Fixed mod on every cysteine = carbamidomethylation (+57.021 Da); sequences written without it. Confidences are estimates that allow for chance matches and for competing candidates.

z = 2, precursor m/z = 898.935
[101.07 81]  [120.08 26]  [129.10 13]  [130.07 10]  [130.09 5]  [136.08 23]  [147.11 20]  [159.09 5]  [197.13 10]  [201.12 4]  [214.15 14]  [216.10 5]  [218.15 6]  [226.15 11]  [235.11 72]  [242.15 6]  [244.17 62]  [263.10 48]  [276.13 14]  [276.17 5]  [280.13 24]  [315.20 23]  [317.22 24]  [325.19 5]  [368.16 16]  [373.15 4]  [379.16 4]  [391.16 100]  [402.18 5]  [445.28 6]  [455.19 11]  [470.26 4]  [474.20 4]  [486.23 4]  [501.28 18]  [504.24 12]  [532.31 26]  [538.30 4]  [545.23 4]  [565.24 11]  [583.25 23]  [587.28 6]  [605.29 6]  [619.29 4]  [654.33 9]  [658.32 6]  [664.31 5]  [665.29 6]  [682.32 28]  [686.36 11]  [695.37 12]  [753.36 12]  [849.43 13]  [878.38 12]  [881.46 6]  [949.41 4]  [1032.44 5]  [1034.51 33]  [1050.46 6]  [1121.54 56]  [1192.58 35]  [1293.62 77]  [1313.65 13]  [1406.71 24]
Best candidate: DFQITASGQYGQWAPK 0.99
Calculated mass: 1795.8529 Da
Protein match: Coagulation factor VIII (F8, P00451)
Taxon: Homo sapiens
Peak annotations:
[101.07 81][immonium Q]  [120.08 26][immonium F]  [129.10 13][y1-H2O]  [130.07 10][?]  [130.09 5][y1-NH3]  [136.08 23][immonium Y]  [147.11 20][y1]  [159.09 5][immonium W]  [197.13 10][?]  [201.12 4][?]  [214.15 14][int(QI-CO)]  [216.10 5][int(ASG)]  [218.15 6][?]  [226.15 11][y2-H2O]  [235.11 72][a2]  [242.15 6][int(QI)]  [244.17 62][y2]  [263.10 48][b2]  [276.13 14][int(FQ)]  [276.17 5][?]  [280.13 24][?]  [315.20 23][y3]  [317.22 24][?]  [325.19 5][?]  [368.16 16][?]  [373.15 4][b3-H2O]  [379.16 4][?]  [391.16 100][b3]  [402.18 5][?]  [445.28 6][?]  [455.19 11][?]  [470.26 4][?]  [474.20 4][?]  [486.23 4][b4-H2O]  [501.28 18][y4]  [504.24 12][b4]  [532.31 26][?]  [538.30 4][?]  [545.23 4][?]  [565.24 11][?]  [583.25 23][?]  [587.28 6][b5-H2O]  [605.29 6][b5]  [619.29 4][?]  [654.33 9][?]  [658.32 6][b6-H2O]  [664.31 5][?]  [665.29 6][?]  [682.32 28][?]  [686.36 11][y6]  [695.37 12][?]  [753.36 12][?]  [849.43 13][y7]  [878.38 12][?]  [881.46 6][?]  [949.41 4][?]  [1032.44 5][?]  [1034.51 33][y9]  [1050.46 6][?]  [1121.54 56][y10]  [1192.58 35][y11]  [1293.62 77][y12]  [1313.65 13][?]  [1406.71 24][y13]

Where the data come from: Taxonomy: Homo sapiens. The sample: extract: depleted plasma, basic reversed-phase peptide fraction; fraction: 2. Cleaved with trypsin. Dissociation method: HCD.